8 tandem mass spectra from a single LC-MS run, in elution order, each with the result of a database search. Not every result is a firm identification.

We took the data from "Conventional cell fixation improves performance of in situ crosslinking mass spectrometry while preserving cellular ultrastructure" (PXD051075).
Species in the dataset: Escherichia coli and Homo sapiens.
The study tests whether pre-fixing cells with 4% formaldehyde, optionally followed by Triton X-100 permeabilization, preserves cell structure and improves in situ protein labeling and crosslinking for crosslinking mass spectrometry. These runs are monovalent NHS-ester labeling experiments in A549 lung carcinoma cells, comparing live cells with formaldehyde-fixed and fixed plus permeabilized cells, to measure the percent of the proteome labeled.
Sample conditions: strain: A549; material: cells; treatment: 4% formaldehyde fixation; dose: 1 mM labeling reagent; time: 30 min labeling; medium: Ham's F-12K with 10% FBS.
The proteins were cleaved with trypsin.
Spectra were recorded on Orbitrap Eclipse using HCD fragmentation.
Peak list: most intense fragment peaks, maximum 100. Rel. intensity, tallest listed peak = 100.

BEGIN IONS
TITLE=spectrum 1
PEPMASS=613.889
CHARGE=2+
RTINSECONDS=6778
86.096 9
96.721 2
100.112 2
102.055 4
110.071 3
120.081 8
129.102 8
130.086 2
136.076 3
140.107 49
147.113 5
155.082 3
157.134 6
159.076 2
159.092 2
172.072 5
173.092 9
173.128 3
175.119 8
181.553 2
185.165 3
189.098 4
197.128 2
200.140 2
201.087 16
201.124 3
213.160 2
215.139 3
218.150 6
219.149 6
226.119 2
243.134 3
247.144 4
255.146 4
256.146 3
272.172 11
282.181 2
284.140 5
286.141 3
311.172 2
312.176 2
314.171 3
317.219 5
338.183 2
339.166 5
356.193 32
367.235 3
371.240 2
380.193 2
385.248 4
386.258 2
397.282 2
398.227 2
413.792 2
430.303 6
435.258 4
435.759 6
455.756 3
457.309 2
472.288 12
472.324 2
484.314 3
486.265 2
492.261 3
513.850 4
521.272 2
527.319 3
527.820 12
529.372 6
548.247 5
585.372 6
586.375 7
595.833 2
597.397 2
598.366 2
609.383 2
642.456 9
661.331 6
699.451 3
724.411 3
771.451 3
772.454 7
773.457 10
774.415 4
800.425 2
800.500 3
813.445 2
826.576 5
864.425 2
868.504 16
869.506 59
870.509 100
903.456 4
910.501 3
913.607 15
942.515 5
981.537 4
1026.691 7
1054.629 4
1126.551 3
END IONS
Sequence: AELSK[+56.0262]LVIVAK
Certainty: 90%
Intensity explained: 19%; Bond coverage: 9 of 10; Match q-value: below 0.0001
Peaks accounted for: 86.096: imm L/I; 102.055: imm E; 129.102: y1-H2O; 130.086: y1-NH3; 147.113: y1; 173.092: a2; 200.140: y2-H2O; 201.087: b2; 201.124: y2-NH3; 218.150: y2; 314.171: b3; 317.219: y3; 413.792: y7^2+; 430.303: y4; 457.309: y8^2+; 513.850: y9^2+; 529.372: y5; 642.456: y6; 826.576: y7; 913.607: y8; 1026.691: y9

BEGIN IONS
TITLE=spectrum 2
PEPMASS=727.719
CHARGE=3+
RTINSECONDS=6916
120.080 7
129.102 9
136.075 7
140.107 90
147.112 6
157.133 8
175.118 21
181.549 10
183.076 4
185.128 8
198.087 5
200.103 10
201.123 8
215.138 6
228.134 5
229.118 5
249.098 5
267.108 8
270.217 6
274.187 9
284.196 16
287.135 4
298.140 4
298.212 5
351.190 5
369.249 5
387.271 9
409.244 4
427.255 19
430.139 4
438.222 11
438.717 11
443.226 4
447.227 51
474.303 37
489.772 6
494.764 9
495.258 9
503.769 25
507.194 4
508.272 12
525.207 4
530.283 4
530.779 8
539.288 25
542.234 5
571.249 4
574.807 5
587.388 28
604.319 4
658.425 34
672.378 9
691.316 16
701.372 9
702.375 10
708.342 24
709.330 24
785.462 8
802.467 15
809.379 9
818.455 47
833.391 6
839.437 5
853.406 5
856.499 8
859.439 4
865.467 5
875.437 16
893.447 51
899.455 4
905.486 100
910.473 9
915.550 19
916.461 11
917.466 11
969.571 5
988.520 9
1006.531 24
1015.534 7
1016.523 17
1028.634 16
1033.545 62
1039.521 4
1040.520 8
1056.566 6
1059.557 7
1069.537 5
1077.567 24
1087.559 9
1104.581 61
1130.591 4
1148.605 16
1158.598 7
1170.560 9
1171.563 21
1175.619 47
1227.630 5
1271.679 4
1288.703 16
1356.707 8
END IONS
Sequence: EHGSNK[+56.0262]K[+56.0262]LAAQSC[+57.0215]ALSLVR
Certainty: 90%
Intensity explained: 66%; Bond coverage: 15 of 18; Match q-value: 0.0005
Peaks accounted for: 157.133: LA-CO internal; 175.118: y1; 185.128: LA internal; 200.103: AQ internal; 201.123: LS internal; 249.098: b2-H2O; 267.108: b2; 270.217: K[+56.0262]L-CO internal; 274.187: y2; 287.135: AQS internal; 298.212: K[+56.0262]L internal; 369.249: K[+56.0262]K[+56.0262] internal; 387.271: y3; 438.222: b7-H2O^2+; 438.717: b7-NH3^2+; 443.226: GSNK[+56.0262] internal; 447.227: b7^2+; 474.303: y4; 494.764: b8-H2O^2+; 495.258: b8-NH3^2+; 503.769: b8^2+; 507.194: b5-H2O; 508.272: y9-H2O^2+; 525.207: b5; 530.283: b9-H2O^2+; 530.779: b9-NH3^2+; 539.288: b9^2+; 574.807: b10^2+; 587.388: y5; 658.425: y6; 691.316: b6-H2O; 709.330: b6; 818.455: y7; 875.437: b7-H2O; 893.447: b7; 905.486: y8; 988.520: b8-H2O; 1006.531: b8; 1015.534: y9-H2O; 1016.523: y9-NH3; 1033.545: y9; 1059.557: b9-H2O; 1077.567: b9; 1087.559: y10-NH3; 1104.581: y10; 1130.591: b10-H2O; 1148.605: b10; 1158.598: y11-NH3; 1175.619: y11; 1271.679: y12-NH3; 1288.703: y12

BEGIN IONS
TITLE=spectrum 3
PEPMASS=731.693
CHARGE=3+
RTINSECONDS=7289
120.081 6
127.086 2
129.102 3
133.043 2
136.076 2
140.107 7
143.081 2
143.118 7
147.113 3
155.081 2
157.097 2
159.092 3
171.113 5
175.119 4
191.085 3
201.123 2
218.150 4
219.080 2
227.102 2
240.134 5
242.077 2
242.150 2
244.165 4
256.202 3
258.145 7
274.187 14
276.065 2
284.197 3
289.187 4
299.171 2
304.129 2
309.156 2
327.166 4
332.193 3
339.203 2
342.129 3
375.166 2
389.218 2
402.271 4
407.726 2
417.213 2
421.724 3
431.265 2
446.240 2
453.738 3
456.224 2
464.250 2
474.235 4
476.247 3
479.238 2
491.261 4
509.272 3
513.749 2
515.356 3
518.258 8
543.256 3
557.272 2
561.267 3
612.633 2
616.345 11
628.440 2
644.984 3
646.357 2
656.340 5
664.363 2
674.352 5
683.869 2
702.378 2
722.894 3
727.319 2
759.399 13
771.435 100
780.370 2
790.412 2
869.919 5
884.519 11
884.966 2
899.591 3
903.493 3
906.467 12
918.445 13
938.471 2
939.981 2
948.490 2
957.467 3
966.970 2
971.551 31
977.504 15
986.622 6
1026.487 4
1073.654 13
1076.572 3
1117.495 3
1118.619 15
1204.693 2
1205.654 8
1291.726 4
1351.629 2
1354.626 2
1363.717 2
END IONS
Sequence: K[+56.0262]VFANPEDC[+57.0215]VAFGK[+56.0262]GENAK
Certainty: 80%
Next best: [+56.0262]-KVFANPEDC[+57.0215]VAFGK[+56.0262]GENAK - 5%
Too few site-determining ions to place the modification firmly.
Peaks accounted for (top candidate): 120.081: imm F; 129.102: y1-H2O; 133.043: imm C(cam); 147.113: y1; 201.123: y2-NH3; 218.150: y2; 256.202: a2; 284.197: b2; 299.171: GK[+56.0262]G internal; 332.193: y3; 342.129: PED internal; 389.218: FGK[+56.0262] internal; 421.724: b7^2+; 431.265: b3; 446.240: FGK[+56.0262]G internal; 453.738: y8^2+; 479.238: b8^2+; 518.258: y5; 616.345: b5; 702.378: y6; 759.399: y7; 906.467: y8; 957.467: b8; 977.504: y9; 1076.572: y10; 1117.495: b9; 1351.629: y12

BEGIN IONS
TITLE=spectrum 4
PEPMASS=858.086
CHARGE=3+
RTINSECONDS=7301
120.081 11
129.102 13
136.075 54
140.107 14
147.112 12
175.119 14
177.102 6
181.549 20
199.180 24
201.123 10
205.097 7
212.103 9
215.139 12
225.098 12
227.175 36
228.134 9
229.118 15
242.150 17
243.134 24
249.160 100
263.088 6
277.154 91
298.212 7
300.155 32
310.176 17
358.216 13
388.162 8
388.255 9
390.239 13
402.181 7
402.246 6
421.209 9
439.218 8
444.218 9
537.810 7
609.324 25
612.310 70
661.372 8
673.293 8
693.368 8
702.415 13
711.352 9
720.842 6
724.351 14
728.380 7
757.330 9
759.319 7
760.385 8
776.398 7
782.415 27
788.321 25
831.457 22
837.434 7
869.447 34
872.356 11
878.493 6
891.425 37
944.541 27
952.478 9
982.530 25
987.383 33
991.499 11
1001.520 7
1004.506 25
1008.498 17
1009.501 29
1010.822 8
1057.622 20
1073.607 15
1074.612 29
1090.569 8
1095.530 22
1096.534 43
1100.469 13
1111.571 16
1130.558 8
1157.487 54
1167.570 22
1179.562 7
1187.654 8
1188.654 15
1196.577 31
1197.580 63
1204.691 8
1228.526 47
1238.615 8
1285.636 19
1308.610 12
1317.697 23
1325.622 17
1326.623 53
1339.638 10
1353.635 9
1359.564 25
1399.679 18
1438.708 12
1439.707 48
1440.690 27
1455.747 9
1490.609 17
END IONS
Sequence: none found

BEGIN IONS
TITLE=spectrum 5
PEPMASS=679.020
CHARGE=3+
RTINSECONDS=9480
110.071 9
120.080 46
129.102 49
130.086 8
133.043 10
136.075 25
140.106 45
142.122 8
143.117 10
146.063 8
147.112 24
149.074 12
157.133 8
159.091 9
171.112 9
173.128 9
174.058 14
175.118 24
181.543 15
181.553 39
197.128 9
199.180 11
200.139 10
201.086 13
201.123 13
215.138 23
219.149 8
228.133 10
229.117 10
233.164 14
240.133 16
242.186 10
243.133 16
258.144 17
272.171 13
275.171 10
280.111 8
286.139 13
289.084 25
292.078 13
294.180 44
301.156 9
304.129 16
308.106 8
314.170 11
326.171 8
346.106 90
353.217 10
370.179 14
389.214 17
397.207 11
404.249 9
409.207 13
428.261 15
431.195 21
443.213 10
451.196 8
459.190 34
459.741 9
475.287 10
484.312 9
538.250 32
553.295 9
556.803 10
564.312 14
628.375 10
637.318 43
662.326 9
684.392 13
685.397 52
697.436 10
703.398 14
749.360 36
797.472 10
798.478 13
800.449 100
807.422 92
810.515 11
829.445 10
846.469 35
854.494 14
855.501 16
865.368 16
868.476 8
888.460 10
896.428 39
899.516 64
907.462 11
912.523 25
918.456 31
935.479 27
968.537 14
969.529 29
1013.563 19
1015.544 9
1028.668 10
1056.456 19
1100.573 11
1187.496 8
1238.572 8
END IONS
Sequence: LKLEAELGN[+0.9840]MQGLVEDFK
Certainty: 95%
Intensity explained: 28%; Bond coverage: 13 of 17; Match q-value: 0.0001
Peaks accounted for: 120.080: imm F; 129.102: y1-H2O; 130.086: y1-NH3; 147.112: y1; 242.186: b2; 286.139: LGN[+0.9840] internal; 294.180: y2; 314.170: LEA internal; 409.207: y3; 443.213: LEAE internal; 484.312: b4; 538.250: y4; 637.318: y5; 684.392: b6; 797.472: b7; 807.422: y7; 854.494: b8; 918.456: y8-NH3; 935.479: y8; 969.529: b9; 1100.573: b10; 1238.572: y11

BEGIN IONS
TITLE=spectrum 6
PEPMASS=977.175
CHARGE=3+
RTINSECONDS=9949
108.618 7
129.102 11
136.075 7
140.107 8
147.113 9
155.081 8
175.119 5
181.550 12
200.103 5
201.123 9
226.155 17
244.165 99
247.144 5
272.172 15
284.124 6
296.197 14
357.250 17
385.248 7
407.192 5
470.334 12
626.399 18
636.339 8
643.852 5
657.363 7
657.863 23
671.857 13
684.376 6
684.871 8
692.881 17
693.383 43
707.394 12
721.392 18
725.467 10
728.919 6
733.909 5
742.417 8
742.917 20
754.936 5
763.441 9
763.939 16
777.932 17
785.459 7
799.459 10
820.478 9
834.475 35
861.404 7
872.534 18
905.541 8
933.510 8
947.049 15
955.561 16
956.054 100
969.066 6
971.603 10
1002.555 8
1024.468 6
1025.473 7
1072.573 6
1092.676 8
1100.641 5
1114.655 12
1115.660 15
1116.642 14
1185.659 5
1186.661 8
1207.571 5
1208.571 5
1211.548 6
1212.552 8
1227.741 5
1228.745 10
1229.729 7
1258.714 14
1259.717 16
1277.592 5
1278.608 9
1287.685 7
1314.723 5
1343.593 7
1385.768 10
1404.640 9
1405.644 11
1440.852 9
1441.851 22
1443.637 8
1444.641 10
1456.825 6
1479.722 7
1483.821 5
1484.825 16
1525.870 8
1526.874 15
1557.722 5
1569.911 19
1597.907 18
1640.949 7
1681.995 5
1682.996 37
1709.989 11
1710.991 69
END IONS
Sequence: YGGPPPDSVYSGVQPGIGTEVFVGK[+56.0262]IPR
Certainty: 35%
Peaks accounted for: 136.075: imm Y; 175.119: y1; 272.172: y2; 626.399: y5; 725.467: y6; 763.441: y14^2+; 763.939: y14^2+ isotope; 872.534: y7; 971.603: y8; 1100.641: y9; 1258.714: y11; 1259.717: y11 isotope; 1404.640: b14; 1405.644: b14 isotope; 1525.870: y14; 1526.874: y14 isotope

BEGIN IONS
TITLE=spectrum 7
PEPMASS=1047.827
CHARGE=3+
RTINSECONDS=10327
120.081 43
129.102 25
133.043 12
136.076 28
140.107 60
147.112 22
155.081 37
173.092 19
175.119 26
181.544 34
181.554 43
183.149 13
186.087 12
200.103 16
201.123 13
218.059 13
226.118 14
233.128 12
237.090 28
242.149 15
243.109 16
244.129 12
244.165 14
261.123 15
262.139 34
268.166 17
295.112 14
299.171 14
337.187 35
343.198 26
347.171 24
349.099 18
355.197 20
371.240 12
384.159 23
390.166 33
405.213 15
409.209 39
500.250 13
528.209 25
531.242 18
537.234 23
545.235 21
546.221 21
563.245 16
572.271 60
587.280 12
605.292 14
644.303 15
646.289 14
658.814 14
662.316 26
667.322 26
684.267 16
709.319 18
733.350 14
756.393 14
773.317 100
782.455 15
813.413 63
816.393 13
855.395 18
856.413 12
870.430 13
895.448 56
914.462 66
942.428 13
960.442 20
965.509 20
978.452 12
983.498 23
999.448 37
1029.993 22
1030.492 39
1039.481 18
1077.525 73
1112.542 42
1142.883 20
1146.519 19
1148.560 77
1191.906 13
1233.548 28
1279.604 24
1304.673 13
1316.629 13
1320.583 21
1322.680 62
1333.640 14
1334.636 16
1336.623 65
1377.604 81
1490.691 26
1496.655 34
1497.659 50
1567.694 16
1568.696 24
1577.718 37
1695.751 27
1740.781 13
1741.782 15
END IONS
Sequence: QAFTDVATGSLGQGLGAAC[+57.0215]GMAYTGK[+56.0262]YFDK
Certainty: 90%
Intensity explained: 43%; Bond coverage: 21 of 29; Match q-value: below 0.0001
Peaks accounted for: 120.081: imm F; 129.102: y1-H2O; 133.043: imm C(cam); 136.076: imm Y; 147.112: y1; 200.103: b2; 242.149: LGA internal; 243.109: GQG internal; 244.129: y2-H2O; 262.139: y2; 299.171: LGQ internal; 343.198: TGK[+56.0262] internal; 347.171: b3; 349.099: C[+57.0215]GM internal; 405.213: GK[+56.0262]Y internal; 409.209: y3; 545.235: b5-H2O; 546.221: b5-NH3; 563.245: b5; 572.271: y4; 644.303: b6-H2O; 662.316: b6; 733.350: b7; 756.393: y5; 813.413: y6; 816.393: b8-H2O; 914.462: y7; 960.442: b10-H2O; 978.452: b10; 1077.525: y8; 1148.560: b12; 1279.604: y10; 1333.640: b14; 1334.636: b14 isotope; 1336.623: y11; 1496.655: y12; 1497.659: y12 isotope; 1567.694: y13; 1568.696: y13 isotope; 1695.751: y15

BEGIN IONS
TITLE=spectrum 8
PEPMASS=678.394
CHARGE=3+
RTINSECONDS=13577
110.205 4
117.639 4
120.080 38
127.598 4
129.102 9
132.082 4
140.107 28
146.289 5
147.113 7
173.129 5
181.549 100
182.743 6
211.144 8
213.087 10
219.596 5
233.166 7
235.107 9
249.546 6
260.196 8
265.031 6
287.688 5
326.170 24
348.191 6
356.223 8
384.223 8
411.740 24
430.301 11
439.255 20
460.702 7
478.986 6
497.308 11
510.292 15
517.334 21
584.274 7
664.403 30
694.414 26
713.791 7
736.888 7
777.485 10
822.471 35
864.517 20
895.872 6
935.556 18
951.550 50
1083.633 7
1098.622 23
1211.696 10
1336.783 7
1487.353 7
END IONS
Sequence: DPIIAK[+56.0262]QLFSSLFSGILK
Certainty: 90%
Intensity explained: 64%; Bond coverage: 15 of 17; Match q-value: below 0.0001
Peaks accounted for: 120.080: imm F; 129.102: y1-H2O; 147.113: y1; 211.144: PI internal; 213.087: b2; 235.107: FS internal; 260.196: y2; 326.170: b3; 348.191: LFS internal; 384.223: AK[+56.0262]Q internal; 411.740: b7^2+; 430.301: y4; 439.255: b4; 497.308: IAK[+56.0262]Q internal; 510.292: b5; 517.334: y5; 664.403: y6; 694.414: b6; 777.485: y7; 822.471: b7; 864.517: y8; 935.556: b8; 951.550: y9; 1098.622: y10; 1211.696: y11